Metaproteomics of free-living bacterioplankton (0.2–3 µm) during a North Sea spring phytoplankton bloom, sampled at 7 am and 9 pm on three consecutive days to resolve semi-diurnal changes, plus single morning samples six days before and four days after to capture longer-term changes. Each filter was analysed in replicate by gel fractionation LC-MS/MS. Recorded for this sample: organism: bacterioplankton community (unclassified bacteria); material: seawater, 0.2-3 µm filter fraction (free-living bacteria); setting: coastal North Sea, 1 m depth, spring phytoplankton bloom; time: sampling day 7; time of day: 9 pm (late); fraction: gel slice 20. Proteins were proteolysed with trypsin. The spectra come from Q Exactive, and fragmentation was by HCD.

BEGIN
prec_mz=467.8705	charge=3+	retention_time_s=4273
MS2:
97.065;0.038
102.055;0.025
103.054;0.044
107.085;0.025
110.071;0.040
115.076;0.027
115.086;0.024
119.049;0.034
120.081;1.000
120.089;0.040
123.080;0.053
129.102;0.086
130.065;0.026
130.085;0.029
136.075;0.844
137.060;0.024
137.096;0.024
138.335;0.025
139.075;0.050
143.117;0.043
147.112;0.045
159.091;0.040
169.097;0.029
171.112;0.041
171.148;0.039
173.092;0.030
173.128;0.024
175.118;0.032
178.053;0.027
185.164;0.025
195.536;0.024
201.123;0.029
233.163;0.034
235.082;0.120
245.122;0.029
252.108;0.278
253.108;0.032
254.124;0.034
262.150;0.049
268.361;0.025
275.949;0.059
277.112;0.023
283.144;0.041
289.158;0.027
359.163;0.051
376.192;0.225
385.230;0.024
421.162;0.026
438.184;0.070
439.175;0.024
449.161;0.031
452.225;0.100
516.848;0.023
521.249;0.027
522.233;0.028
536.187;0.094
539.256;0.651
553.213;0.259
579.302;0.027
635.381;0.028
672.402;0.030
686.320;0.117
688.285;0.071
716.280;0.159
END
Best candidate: NHWDYFYNRS 99%
Mods: none
Calculated monoisotopic mass: 1400.5898 Da
Explained intensity: 74%
Bond coverage: 7 of 9
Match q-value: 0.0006
Precursor neutral mass: 1400.590 Da
Order not shown by the fragments: N1-H2, R9-S10
What each peak is: 120.081 [imm F], 136.075 [imm Y], 539.256 [y(4)], 252.108 [b(2)], 553.213 [b(4)], 376.192 [y(3)], 716.280 [b(5)], 235.082 [b(2)-NH3], 686.320 [y(5)], 536.187 [b(4)-NH3], 688.285 [a(5)], 438.184 [b(3)], 359.163 [y(3)-NH3], 262.150 [y(2)], 159.091 [imm W], 110.071 [imm H], 245.122 [y(2)-NH3], 522.233 [y(4)-NH3], 521.249 [y(4)-H2O], 421.162 [b(3)-NH3], 277.112 [b(4) 2+]